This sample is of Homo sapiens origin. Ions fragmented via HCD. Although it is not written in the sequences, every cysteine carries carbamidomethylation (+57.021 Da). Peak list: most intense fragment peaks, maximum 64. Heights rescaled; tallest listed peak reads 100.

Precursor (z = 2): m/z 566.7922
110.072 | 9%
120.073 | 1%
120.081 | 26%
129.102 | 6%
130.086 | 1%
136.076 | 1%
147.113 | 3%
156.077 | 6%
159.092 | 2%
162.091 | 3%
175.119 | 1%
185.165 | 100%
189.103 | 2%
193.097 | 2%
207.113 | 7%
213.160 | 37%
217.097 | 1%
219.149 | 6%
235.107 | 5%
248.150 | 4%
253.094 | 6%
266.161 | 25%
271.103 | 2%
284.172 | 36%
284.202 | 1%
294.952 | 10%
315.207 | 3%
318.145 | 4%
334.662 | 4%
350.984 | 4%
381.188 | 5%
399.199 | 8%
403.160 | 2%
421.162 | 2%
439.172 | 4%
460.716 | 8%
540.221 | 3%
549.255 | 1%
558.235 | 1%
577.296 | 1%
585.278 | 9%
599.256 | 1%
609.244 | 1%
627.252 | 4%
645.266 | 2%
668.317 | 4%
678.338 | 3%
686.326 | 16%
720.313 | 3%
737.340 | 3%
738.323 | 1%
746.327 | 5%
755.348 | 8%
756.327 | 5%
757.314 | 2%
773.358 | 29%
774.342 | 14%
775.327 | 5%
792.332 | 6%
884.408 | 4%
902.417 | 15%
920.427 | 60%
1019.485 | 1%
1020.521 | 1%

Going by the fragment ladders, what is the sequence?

A precursor at m/z 566.7922 with charge 2+ means a neutral mass of 1131.570 Da.

Take water plus a proton (19.018) as the start and read the y series from the C-terminus:
y1 147.113: +128.095 = K
y2 284.172: +137.059 = H
y3 399.199: +115.027 = D
y4 585.278: +186.079 = W
y5 686.326: +101.048 = T
y6 773.358: +87.032 = S
y7 920.427: +147.069 = F
The last y ion falls 212.15 short of MH+, which corresponds to a gap consistent with L/I + V

Result: {212.15}FSTWDHK, incomplete where a mass is shown.

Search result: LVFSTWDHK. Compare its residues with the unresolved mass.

212.15 Da is LV, whose residues add up to 212.152.
Its calculated mass is 1131.571 Da, and the precursor gives 1131.570.

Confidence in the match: very strong
Fragment annotation: y1+ +K at 147.113 | y2+ +H at 284.172 | y3+ +D at 399.199 | y4+ +W at 585.278 | y5+ +T at 686.326 | y6+ +S at 773.358 | y7+ +F at 920.427 | y7++ at 460.716 | b2+ +LV at 213.160 | y1-H2O+ at 129.102 | y1-NH3+ at 130.086 | y2-H2O+ at 266.161 | y3-H2O+ at 381.188 | y5-H2O+ at 668.317 | y5-H2O++ at 334.662 | y6-H2O+ at 755.348 | y6-NH3+ at 756.327 | y7-H2O+ at 902.417 | a2+ at 185.165 | FS-CO internal at 207.113 | FS-H2O internal at 217.097 | FS internal at 235.107 | DH internal at 253.094 | TWD internal at 403.160 | WDH internal at 439.172 | TWDH internal at 540.221 | immonium H at 110.072 | immonium F at 120.081 | immonium W at 159.092